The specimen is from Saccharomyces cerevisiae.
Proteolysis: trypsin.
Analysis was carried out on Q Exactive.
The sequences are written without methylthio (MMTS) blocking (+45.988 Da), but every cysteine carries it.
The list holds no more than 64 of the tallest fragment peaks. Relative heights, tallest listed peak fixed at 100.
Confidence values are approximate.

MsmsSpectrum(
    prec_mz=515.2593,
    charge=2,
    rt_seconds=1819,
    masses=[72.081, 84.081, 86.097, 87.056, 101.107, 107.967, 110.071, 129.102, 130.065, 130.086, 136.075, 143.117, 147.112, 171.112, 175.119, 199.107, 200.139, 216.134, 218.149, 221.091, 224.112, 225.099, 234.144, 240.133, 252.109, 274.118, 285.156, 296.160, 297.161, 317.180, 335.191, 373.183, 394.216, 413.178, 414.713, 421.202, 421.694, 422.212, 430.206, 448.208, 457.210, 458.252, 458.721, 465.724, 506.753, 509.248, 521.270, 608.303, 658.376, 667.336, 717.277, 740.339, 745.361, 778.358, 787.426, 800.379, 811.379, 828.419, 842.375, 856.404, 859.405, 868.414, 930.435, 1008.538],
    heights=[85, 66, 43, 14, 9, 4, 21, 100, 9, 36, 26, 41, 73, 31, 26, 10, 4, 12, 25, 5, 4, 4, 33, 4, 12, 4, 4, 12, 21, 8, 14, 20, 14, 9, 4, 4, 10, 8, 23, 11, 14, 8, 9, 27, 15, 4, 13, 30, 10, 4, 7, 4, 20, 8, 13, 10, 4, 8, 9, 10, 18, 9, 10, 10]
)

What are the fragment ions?
147.11 y1 +K
234.14 y2 +S
335.19 y3 +T
521.27 y4 +W
608.30 y5 +S
745.36 y6 +H
373.18 y6++
859.41 y7 +N
430.21 y7++
930.44 y8 +A
465.72 y8++
171.11 b2 +VA
285.16 b3 +N
422.21 b4 +H
509.25 b5 +S
129.10 y1-H2O
130.09 y1-NH3
216.13 y2-H2O
317.18 y3-H2O
842.38 y7-NH3
421.20 y7-H2O++
421.69 y7-NH3++
457.21 y8-NH3++
778.36 b7-H2O
143.12 a2
394.22 a4
224.11 NH-CO internal
225.10 HS internal
252.11 NH internal
274.12 SW internal
72.08 imm V
84.08 imm K-NH3
87.06 imm N
101.11 imm K
110.07 imm H

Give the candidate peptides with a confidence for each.
VANHSWTSK - 99%

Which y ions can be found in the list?
y1, y2, y3, y4, y5, y6, y7 and y8.

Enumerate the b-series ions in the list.
b2, b3, b4 and b5.